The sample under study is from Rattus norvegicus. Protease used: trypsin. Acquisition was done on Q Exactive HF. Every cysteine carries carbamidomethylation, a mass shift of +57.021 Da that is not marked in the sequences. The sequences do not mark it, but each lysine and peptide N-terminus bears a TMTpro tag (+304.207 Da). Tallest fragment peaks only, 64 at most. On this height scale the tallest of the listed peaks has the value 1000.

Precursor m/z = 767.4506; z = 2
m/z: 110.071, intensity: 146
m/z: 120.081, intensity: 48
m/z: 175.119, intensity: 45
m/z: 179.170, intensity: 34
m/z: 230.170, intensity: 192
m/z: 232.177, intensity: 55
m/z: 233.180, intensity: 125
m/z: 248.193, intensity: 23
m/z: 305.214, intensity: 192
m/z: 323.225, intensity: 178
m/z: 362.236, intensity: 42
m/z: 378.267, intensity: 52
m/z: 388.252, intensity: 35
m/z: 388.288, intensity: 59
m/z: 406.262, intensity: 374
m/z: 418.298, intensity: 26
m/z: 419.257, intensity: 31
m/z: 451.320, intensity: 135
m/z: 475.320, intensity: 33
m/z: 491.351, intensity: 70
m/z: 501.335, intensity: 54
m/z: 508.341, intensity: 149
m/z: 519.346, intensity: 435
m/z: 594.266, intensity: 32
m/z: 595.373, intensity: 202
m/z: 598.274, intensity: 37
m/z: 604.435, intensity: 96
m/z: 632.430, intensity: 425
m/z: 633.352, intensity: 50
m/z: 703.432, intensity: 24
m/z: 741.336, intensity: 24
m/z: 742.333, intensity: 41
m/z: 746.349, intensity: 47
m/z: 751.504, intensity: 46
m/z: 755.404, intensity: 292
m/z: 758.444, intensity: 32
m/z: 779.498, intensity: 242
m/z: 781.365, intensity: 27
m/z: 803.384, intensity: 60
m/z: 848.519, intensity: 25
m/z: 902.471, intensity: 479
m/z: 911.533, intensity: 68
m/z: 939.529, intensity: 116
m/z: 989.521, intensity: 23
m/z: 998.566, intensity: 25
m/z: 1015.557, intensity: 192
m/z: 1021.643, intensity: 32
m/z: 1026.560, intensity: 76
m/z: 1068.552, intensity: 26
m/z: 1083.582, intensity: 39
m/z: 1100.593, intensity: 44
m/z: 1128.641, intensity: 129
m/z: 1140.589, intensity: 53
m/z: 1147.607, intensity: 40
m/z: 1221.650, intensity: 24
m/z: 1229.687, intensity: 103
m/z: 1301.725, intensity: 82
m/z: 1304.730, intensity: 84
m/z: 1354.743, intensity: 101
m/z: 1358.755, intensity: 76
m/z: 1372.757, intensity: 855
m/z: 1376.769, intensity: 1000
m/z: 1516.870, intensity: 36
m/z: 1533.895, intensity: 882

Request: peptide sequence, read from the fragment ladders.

Precursor at m/z 767.4506 and 2+, hence neutral mass 1532.887 Da.

y fragments, read from the C-terminus, starting with one water and one proton (19.018):
y1 451.320: +432.302 = K(+304.21)
y2 508.341: +57.021 = G
y3 595.373: +87.032 = S
y4 755.404: +160.031 = C(+57.02)
y5 902.471: +147.067 = F
y6 1015.557: +113.086 = L/I
y7 1128.641: +113.084 = L/I
Mass difference, last y ion to MH+: 405.25 = T with the terminal +304.21

b series read N-terminus first; origin at a proton (1.007):
b1 406.262: +405.255 = T with the terminal +304.21
b2 519.346: +113.084 = L/I
b3 632.430: +113.084 = L/I
b4 779.498: +147.068 = F
b5 939.529: +160.031 = C(+57.02)
b6 1026.560: +87.031 = S
b7 1083.582: +57.022 = G
From the final b ion to the whole peptide (MH+ minus water): 432.30 = K(+304.21)

Assigned peptide TLIFCSGK, theoretical mass 1532.888 Da. These steps cannot tell L from I.

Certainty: very high
Peak annotations: 120.081 [imm F], 305.214 [cleaved tag], 378.267 [a1], 406.262 [b1], 451.320 [y1], 491.351 [a2], 501.335 [b2-H2O], 508.341 [y2], 519.346 [b2], 595.373 [y3], 604.435 [a3], 632.430 [b3], 751.504 [a4], 755.404 [y4], 758.444 [prec-H2O²⁺], 779.498 [b4], 902.471 [y5], 911.533 [a5], 939.529 [b5], 998.566 [a6], 1015.557 [y6], 1026.560 [b6], 1083.582 [b7], 1128.641 [y7], 1533.895 [prec]